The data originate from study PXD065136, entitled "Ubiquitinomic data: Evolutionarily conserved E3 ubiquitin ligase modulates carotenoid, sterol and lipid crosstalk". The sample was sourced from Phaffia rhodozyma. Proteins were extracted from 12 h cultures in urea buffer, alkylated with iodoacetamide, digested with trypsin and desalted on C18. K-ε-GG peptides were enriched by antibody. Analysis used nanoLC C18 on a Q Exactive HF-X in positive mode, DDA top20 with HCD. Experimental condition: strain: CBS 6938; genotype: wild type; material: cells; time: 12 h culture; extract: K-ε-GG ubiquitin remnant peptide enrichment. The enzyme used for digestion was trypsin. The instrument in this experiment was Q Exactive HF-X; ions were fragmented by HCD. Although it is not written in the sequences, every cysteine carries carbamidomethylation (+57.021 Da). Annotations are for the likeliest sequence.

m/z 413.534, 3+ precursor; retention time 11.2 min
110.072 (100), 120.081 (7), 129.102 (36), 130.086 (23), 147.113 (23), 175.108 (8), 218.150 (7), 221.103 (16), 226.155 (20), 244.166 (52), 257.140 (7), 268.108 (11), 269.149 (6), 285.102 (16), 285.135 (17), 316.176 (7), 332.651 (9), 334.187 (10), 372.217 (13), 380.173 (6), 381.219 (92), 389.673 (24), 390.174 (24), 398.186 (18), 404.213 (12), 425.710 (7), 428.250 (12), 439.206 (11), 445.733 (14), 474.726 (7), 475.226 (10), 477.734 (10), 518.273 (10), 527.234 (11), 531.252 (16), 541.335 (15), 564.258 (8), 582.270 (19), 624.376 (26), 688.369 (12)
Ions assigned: 110.072 [imm(H)] | 120.081 [imm(F)] | 257.140 [a2] | 285.135 [b2] | 439.206 [b4] | 445.733 [y9-CH4SO²⁺] | 477.734 [y9²⁺]
Possible sequences:
#1 FHPGQHVGM[Oxidation]GR: 0.55
#2 TTSSKSQENEK: 0.15
#3 something unlisted: 0.30
Another sequence also explains some of the peaks.
Precursor neutral mass: 1237.580 Da
Likely also present: HM[Oxidation]IPSPK, charge 2, m/z 413.22; its peaks: 147.113 [y1] | 244.166 [y2] | 285.102 [b2] | 398.186 [b3] | 428.250 [y4] | 541.335 [y5] | 582.270 [b5] | 688.369 [y6]